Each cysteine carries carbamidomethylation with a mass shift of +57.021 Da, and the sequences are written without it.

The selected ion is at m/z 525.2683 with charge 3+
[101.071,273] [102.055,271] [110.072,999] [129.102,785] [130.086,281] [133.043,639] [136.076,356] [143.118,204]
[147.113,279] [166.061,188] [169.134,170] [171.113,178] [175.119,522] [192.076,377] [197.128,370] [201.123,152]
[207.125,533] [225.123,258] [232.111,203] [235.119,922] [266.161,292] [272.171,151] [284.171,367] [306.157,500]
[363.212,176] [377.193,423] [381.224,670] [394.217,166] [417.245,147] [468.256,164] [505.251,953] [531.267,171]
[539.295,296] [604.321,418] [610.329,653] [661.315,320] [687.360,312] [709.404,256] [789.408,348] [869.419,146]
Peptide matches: {"(+26)-AHAAQVTCVAASPHK": "90%"}
PTMs: an acetaldehyde adduct on the N-terminus; Precursor mass error: -0.0 ppm; Matched intensity: 72%; Observed mass: 1572.783 Da; Stretches of unproven order: A1-H2, T7-C8
Explained peaks:
mz,ion
147.113,y1
284.171,y2
381.224,y3
468.256,y4
539.295,y5
610.329,y6
709.404,y7
235.119,b2
306.157,b3
377.193,b4
505.251,b5
604.321,b6
129.102,y1-H2O
130.086,y1-NH3
266.161,y2-H2O
363.212,y3-H2O
687.360,b7-H2O
207.125,a2
143.118,int(VA-CO)
171.113,int(VA)
201.123,int(VT)
101.071,Q immonium
110.072,H immonium
133.043,C(cam) immonium

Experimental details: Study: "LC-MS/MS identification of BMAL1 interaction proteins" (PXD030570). The sample originates from Homo sapiens. Proteolysis: trypsin. MS instrument: Q Exactive | fragmentation: HCD.